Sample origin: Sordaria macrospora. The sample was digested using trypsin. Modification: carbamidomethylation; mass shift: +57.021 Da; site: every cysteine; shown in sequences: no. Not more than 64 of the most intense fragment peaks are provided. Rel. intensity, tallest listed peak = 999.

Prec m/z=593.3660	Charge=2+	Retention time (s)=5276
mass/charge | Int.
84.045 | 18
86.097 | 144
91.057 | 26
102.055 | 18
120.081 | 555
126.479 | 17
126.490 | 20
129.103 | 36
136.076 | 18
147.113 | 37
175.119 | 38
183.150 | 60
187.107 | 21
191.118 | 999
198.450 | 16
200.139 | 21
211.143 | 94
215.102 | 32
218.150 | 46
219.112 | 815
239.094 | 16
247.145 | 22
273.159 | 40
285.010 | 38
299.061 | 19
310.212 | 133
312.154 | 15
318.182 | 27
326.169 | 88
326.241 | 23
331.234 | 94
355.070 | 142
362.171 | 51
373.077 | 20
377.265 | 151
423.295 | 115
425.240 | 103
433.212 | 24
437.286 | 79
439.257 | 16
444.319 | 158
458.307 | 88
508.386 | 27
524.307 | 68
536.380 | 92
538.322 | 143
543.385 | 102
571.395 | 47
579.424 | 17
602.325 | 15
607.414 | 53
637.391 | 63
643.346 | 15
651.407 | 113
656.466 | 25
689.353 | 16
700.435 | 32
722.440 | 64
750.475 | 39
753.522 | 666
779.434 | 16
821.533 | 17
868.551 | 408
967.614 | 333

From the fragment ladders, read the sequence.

The precursor m/z of 593.3660 at charge 2+ translates to a neutral mass of 1184.717 Da.

With water plus a proton (19.018) as the starting point, the y ladder from the C-terminus reads:
y1 147.113: +128.095 = K
y2 218.150: +71.037 = A
y3 331.234: +113.084 = L/I
y4 444.319: +113.085 = L/I
y5 543.385: +99.066 = V
y6 656.466: +113.081 = L/I
y7 753.522: +97.056 = P
y8 868.551: +115.029 = D
y9 967.614: +99.063 = V
From: last y ion; to: whole peptide (MH+); difference: 218.11 = a gap that could be A + F

Series: b; read from: N-terminus; start: a proton (1.007):
b2 219.112: +218.105 = a gap that could be A + F
b3 318.182: +99.070 = V
b4 433.212: +115.030 = D
b6 643.346: +210.134 = a gap that could be L/I + P

Together the steps give (218.105 Da)VDPLVLLAK, with each open stretch written as its mass. Mass does not tell L from I, so L stands for either.

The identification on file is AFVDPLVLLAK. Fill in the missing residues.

Gap 218.105 -> AF (218.106)
Calculated mass 1184.717 Da; observed 1184.717 Da.

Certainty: secure
Interpreted peaks: {"imm. L/I": 86.097, "imm. F": 120.081, "y1-H2O": 129.103, "y1": 147.113, "internal-PL-CO": 183.150, "internal-VD-CO": 187.107, "a2": 191.118, "y2-H2O": 200.139, "internal-PL": 211.143, "internal-VD": 215.102, "y2": 218.150, "b2": 219.112, "internal-FV": 247.145, "internal-PLV": 310.212, "internal-VDP": 312.154, "b3": 318.182, "internal-DPL": 326.169, "internal-LVL": 326.241, "y3": 331.234, "internal-FVD": 362.171, "y7 2+": 377.265, "internal-PLVL": 423.295, "internal-VDPL": 425.240, "b4": 433.212, "y4": 444.319, "internal-PLVLL": 536.380, "y5": 543.385, "internal-PLVLLA": 607.414, "b6": 643.346, "y6": 656.466, "y7": 753.522, "y8": 868.551, "y9": 967.614}